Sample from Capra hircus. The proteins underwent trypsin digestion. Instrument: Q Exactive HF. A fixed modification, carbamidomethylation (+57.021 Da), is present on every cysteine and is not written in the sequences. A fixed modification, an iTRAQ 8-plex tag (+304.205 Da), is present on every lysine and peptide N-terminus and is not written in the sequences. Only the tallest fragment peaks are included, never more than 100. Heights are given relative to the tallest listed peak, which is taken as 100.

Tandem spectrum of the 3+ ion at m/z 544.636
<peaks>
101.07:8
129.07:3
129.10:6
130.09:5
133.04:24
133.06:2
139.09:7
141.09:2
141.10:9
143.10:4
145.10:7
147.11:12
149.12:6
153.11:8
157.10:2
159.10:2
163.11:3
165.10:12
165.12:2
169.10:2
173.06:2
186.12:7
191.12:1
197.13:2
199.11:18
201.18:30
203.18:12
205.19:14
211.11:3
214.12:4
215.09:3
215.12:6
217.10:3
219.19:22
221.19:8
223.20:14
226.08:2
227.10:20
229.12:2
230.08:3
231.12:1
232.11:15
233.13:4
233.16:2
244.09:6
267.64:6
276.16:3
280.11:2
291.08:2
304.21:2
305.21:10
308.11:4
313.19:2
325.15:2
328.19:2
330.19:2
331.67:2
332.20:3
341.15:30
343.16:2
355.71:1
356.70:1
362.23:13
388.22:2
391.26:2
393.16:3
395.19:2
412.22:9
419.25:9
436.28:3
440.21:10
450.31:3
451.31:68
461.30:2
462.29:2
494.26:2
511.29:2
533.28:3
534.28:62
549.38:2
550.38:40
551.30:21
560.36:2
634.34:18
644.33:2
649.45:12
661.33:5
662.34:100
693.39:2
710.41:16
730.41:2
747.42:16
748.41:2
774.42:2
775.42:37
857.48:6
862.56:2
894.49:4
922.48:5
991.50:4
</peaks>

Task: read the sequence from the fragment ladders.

The precursor at m/z 544.636 with charge 3+ has a neutral mass of 1630.886 Da.

y ions in order from the C-terminus, measured from water plus a proton (19.018):
y1 451.31: +432.29 = K(+304.21)
y2 550.38: +99.07 = V
y3 710.41: +160.03 = C(+57.02)
y4 857.48: +147.07 = F
The gap from the last y ion to the whole peptide (MH+) is 774.41, which corresponds to a stretch that the mass alone does not identify

Starting from a proton (1.007), the b series reads from the N-terminus:
b1 362.23: +361.22 = G with the terminal +304.21
b2 419.25: +57.02 = G
b3 534.28: +115.03 = D
b4 662.34: +128.06 = Q
b5 775.42: +113.08 = L/I
b6 922.48: +147.06 = F
Interval from the last b ion to the full peptide (MH+ less H2O): 691.40 = a stretch that the mass alone does not identify

Peptide: GGDQLFCVK | calculated mass: 1630.896 Da. Telling L from I takes more than these masses.

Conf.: 99%
Peak assignments: 101.07 immonium Q; 133.04 immonium C(cam); 173.06 internal GD; 244.09 internal DQ; 280.11 internal FC-28; 305.21 intact tag; 308.11 internal FC; 355.71 y3^2; 362.23 b1; 391.26 a2; 419.25 b2; 451.31 y1; 534.28 b3; 550.38 y2; 634.34 a4; 644.33 b4-18; 662.34 b4; 693.39 y3-17; 710.41 y3; 747.42 a5; 775.42 b5; 857.48 y4; 894.49 a6; 922.48 b6